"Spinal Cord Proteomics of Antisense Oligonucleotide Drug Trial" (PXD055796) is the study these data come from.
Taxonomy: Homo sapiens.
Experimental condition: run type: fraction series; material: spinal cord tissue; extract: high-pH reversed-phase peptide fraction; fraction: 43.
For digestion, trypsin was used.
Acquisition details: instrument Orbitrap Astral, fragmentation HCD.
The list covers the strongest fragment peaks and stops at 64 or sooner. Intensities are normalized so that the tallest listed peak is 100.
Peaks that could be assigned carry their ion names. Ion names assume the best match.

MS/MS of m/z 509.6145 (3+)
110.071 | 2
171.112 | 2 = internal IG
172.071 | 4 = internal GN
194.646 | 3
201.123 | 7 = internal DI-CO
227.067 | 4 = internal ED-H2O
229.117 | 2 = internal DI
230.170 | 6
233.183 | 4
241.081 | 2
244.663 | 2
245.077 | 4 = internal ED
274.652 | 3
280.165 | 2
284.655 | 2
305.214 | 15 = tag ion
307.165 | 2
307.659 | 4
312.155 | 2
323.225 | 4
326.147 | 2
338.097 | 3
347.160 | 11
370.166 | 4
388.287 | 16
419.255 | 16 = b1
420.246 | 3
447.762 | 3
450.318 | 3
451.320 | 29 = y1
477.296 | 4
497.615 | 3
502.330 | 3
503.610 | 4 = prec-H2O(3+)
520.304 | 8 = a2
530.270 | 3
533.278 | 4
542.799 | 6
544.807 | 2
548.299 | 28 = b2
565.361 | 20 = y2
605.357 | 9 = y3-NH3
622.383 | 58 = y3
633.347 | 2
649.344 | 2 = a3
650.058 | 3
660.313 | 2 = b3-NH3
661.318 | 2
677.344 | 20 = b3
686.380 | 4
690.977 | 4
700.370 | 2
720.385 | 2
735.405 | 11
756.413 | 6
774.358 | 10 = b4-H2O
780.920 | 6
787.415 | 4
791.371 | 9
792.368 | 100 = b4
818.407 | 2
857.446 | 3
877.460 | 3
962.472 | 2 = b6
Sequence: (tmtpro)-NEEDIGNK(tmtpro), probability 0.99
Modified residues: a TMTpro tag on the N-terminus and a TMTpro tag on K8; Molecular formula: C52[13C]14H109N13[15N]4O23; Error: -1.1 ppm; Residues the ladder does not order: none